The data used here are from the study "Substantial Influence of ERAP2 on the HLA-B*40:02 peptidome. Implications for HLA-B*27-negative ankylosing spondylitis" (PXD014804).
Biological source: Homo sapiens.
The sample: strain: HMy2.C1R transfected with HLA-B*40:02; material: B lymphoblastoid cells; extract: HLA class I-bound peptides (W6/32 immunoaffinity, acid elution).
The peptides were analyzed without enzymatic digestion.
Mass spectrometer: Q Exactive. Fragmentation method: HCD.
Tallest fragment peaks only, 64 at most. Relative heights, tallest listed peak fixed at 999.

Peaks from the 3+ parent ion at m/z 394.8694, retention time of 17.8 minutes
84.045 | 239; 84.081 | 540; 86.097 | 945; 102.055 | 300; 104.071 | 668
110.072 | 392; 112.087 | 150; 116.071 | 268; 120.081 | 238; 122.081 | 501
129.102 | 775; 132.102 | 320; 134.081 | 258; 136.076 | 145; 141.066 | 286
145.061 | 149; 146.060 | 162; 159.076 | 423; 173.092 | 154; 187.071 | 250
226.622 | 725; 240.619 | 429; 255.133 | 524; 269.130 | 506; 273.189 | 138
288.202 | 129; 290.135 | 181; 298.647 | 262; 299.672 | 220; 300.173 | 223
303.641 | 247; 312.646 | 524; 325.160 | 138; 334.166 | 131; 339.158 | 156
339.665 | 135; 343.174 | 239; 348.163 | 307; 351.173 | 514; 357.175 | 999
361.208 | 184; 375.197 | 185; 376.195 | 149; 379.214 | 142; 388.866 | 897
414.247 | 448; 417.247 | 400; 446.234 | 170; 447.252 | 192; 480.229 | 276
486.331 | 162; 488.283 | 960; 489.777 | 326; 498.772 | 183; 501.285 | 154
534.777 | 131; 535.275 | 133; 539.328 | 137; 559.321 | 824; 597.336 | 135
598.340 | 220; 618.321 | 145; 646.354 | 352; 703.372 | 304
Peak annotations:
84.045 imm(E-H2O)
86.097 imm(L/I)
102.055 imm(E)
110.072 imm(H)
112.087 imm(R-NH3)
132.102 y1
145.061 int. GS
159.076 a2
187.071 b2
240.619 b4++
269.130 b5++
288.202 y2
303.641 b6-H2O++
312.646 b6++
325.160 b3-H2O
339.158 b7-H2O++
343.174 b3
348.163 b7++
388.866 parent-H2O+++
417.247 y3
480.229 b4
488.283 y4
498.772 y9++
559.321 y5
646.354 y6
703.372 y7
Hits:
1. GERHGSAAERL, probability 99%
Chemical formula: C47H79N19O17 | Monoisotopic mass: 1181.5901 Da | Error: -3.2 ppm | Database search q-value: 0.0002 | Protein's organism: Homo sapiens | Observed mass: 1181.586 Da